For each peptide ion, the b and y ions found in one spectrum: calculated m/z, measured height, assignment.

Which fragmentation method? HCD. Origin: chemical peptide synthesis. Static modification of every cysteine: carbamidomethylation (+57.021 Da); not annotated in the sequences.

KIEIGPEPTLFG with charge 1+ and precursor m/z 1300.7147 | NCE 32
BEGIN PEAKS
336.192  10% y3
371.229  15% b3
484.313  23% b4
534.292  94% y5
541.334  14% b5
638.387  7% b6
760.388  35% y7
767.430  100% b7
817.409  51% y8
930.493  20% y9
965.530  23% b9
1078.614  28% b10
1225.683  24% b11
END PEAKS

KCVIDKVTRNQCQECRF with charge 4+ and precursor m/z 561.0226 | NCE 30
BEGIN PEAKS
166.086  4% y1
388.201  11% b3
422.241  11% b7²⁺
448.247  4% b11³⁺
482.218  25% y3
499.894  7% y11³⁺
501.285  11% b4
501.590  7% b12³⁺
542.593  21% y12³⁺
544.277  4% b13³⁺
580.935  4% y13³⁺
587.291  7% b14³⁺
611.261  25% y4
616.312  25% b5
618.630  4% y14³⁺
649.280  7% y9²⁺
651.652  11% y15³⁺
671.867  4% b11²⁺
699.804  100% y10²⁺
704.996  46% y16³⁺
739.319  14% y5
744.407  14% b6
749.338  57% y11²⁺
751.882  4% b12²⁺
813.385  7% y12²⁺
870.899  11% y13²⁺
927.441  7% y14²⁺
END PEAKS

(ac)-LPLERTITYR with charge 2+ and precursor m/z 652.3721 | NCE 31
BEGIN PEAKS
175.119  92% y1
253.155  16% b2
338.182  10% y2
366.239  4% b3
405.235  100% y6²⁺
439.230  13% y3
469.756  5% y7²⁺
552.314  10% y4
574.825  86% y9²⁺
651.382  16% b5
653.362  40% y5
752.430  6% b6
865.514  12% b7
966.562  16% b8
1129.625  43% b9
1148.642  6% y9
END PEAKS

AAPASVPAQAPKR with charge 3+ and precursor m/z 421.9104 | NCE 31
BEGIN PEAKS
143.081  9% b2
175.119  5% y1
200.637  4% y3²⁺
236.156  3% y4²⁺
240.134  11% b3
300.185  3% y5²⁺
335.703  2% y6²⁺
384.230  100% y7²⁺
400.267  23% y3
433.764  9% y8²⁺
471.304  19% y4
477.280  11% y9²⁺
512.799  13% y10²⁺
561.325  5% y11²⁺
599.362  12% y5
670.399  7% y6
767.452  49% y7
953.553  4% y9
1024.590  1% y10
END PEAKS

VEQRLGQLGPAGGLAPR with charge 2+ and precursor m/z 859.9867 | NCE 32
BEGIN PEAKS
175.119  10% y1
229.118  5% b2
272.172  15% y2
343.209  6% y3
357.177  3% b3
456.293  2% y4
513.278  10% b4
570.336  5% y6
575.322  1% b11²⁺
603.833  1% b12²⁺
626.362  2% b5
632.344  4% b13²⁺
641.373  1% y7
681.902  3% y14²⁺
683.383  2% b6
688.886  2% b14²⁺
724.404  2% b15²⁺
738.426  12% y8
745.931  100% y15²⁺
795.447  29% y9
810.452  1% y16²⁺
811.442  4% b7
908.531  14% y10
924.526  5% b8
981.548  6% b9
1036.590  5% y11
1093.611  21% y12
1149.637  2% b11
1206.695  17% y13
1263.680  6% b13
1376.765  5% b14
1447.802  12% b15
1544.854  1% b16
END PEAKS